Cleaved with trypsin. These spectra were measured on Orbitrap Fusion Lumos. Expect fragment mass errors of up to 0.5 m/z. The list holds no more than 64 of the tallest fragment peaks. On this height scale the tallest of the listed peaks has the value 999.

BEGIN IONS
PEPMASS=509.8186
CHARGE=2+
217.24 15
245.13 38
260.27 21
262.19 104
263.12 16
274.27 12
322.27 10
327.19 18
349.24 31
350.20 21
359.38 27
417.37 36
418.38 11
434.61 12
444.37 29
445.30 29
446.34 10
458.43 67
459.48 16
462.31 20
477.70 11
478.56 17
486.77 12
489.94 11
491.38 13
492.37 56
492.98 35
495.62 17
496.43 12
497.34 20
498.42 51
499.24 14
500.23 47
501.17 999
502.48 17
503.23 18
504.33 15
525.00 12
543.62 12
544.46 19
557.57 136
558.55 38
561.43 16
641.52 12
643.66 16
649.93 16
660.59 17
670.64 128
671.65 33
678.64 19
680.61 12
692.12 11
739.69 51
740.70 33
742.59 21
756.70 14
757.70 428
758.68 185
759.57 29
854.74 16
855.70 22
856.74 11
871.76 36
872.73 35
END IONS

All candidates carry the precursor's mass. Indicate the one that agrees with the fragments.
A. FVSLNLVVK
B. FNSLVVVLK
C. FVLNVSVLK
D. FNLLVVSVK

B, that is, FNSLVVVLK.

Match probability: 99%
Fragment ions:
260.27 → y2
359.38 → y3
458.43 → y4
557.57 → y5
670.64 → y6
757.70 → y7
871.76 → y8
262.19 → b2
349.24 → b3
462.31 → b4
759.57 → b7
739.69 → y7-H2O
245.13 → b2-NH3
444.37 → b4-H2O
445.30 → b4-NH3
742.59 → b7-NH3
855.70 → b8-NH3
501.17 → parent-H2O++
446.34 → b4-NH3 13C
459.48 → y4 13C
558.55 → y5 13C
671.65 → y6 13C
758.68 → y7 13C
856.74 → b8-NH3 13C